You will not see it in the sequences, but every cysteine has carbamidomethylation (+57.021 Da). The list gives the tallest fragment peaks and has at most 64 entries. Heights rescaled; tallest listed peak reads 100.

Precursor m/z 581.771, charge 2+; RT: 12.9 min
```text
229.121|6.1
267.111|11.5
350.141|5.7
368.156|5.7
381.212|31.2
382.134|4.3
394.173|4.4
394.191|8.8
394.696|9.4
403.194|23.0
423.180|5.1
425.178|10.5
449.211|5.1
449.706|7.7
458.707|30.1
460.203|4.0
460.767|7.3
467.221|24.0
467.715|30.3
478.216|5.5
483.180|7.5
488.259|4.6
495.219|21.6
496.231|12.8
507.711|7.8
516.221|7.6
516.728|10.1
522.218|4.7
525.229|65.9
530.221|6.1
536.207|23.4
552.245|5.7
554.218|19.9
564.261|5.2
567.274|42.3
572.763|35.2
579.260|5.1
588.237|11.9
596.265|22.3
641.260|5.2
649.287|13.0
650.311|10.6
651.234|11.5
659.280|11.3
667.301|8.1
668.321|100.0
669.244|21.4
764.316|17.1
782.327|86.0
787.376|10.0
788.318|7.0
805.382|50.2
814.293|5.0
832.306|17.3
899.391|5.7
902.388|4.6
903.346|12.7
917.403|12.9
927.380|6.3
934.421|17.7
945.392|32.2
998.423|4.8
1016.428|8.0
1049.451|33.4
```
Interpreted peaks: y(3) (381.212), y(5) (567.274), y(6) (668.321), y(7) (805.382), y(7)^2 (403.194), y(8) (934.421), y(8)^2 (467.715), y(9) (1049.451), y(9)^2 (525.229), b(4) (495.219), b(5) (596.265), b(6) (667.301), b(7) (782.327), b(8) (945.392), b(9) (1016.428), y(6)-18 (650.311), y(7)-18 (787.376), y(7)-18^2 (394.191), y(8)-17 (917.403), y(8)-18^2 (458.707), y(9)-18^2 (516.221), b(6)-18 (649.287), b(7)-18 (764.316), b(8)-18 (927.380), b(9)-18 (998.423), a(4) (467.221), p-18^2 (572.763), EHT internal (368.156), DEH internal (382.134), HTAD internal (425.178), DEHT internal (483.180)
Candidates, best first: {"IDEHTADYAK": "confident"}
PTMs: none
Elemental formula: C50H75N13O19
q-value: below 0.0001
Precursor neutral mass: 1161.527 Da

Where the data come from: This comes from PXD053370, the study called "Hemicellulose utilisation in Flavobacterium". Organism: Flavobacterium sp. F52. Conditions of this sample: strain: DSM2064 (UW101); material: whole cells; medium: minimal A medium with xyloglucan. The peptides result from digestion with trypsin. The mass spectrometer was Orbitrap Fusion.